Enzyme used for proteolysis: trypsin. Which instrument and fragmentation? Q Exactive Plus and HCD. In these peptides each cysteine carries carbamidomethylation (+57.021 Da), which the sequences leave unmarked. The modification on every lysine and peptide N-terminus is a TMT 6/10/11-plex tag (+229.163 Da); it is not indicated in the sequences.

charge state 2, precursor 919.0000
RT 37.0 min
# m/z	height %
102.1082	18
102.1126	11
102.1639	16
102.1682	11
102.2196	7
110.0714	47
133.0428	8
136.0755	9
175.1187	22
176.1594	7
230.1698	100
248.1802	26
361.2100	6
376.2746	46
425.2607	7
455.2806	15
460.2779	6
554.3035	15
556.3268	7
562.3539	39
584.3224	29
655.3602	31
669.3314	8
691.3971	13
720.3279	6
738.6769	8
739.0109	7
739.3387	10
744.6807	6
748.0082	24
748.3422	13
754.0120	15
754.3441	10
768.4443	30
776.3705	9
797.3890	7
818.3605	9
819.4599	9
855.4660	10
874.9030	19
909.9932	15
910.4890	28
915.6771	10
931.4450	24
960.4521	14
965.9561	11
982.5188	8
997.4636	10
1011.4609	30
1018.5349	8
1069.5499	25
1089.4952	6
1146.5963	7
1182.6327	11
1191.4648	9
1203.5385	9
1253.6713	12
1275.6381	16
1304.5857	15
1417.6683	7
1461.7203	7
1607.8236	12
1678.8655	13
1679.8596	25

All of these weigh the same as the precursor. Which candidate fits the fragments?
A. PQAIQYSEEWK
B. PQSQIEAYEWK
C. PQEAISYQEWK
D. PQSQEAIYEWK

C, namely PQEAISYQEWK.

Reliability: secure, 99%
Peak annotations:
136.0755	immonium Y
230.1698	intact tag
376.2746	y1
455.2806	b2
556.3268	a3
562.3539	y2
584.3224	b3
655.3602	b4
691.3971	y3
768.4443	b5
819.4599	y4
909.9932	precursor-H2O++
910.4890	precursor-NH3++
982.5188	y5
1018.5349	b7
1069.5499	y6
1146.5963	b8
1182.6327	y7
1253.6713	y8
1275.6381	b9
1461.7203	b10